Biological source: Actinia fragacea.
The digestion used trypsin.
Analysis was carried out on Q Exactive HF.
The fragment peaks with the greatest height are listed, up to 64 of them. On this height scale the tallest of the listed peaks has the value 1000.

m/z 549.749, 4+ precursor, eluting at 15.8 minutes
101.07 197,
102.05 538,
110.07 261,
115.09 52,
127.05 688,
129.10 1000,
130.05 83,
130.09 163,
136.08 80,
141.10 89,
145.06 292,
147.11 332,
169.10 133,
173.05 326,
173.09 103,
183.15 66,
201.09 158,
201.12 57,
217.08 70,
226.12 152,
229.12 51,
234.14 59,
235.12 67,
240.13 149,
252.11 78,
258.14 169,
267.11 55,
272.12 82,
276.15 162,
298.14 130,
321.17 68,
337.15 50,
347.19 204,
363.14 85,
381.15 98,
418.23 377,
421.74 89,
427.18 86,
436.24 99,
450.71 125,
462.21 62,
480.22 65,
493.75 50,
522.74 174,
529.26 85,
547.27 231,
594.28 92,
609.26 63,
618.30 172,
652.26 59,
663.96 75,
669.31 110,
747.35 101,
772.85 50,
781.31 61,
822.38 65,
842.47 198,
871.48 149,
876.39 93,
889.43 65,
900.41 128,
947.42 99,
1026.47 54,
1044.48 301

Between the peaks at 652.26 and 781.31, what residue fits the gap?
The distance between the peaks is 129.05, which fits the residue mass of glutamate (E), 129.04.

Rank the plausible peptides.
* GDENHVEENKPAEEAEAAEK (0.99)

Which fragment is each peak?
129.10 y1-H2O
102.05 imm. E
418.23 y4
147.11 y1
173.05 b2
1044.48 y10
145.06 a2
110.07 imm. H
547.27 y5
347.19 y3
522.74 y10^2
618.30 y6
258.14 y2-H2O
130.09 y1-NH3
276.15 y2
201.09 internal-AE
169.10 internal-PA
298.14 internal-PAE
173.09 internal-AE-CO
747.35 y7
947.42 y9
381.15 internal-ENH
876.39 y8
594.28 y16^3
141.10 internal-PA-CO
427.18 internal-PAEE
529.26 y5-H2O
363.14 internal-ENH-H2O
272.12 internal-AEA
252.11 internal-NH
822.38 y15^2
480.22 internal-ENHV
781.31 b7
652.26 b6
201.12 internal-VE-CO
1026.47 y10-H2O
229.12 internal-VE
772.85 y14^2

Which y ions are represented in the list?
y1, y2, y3, y4, y5, y6, y7, y8, y9, y10, y14, y15 and y16.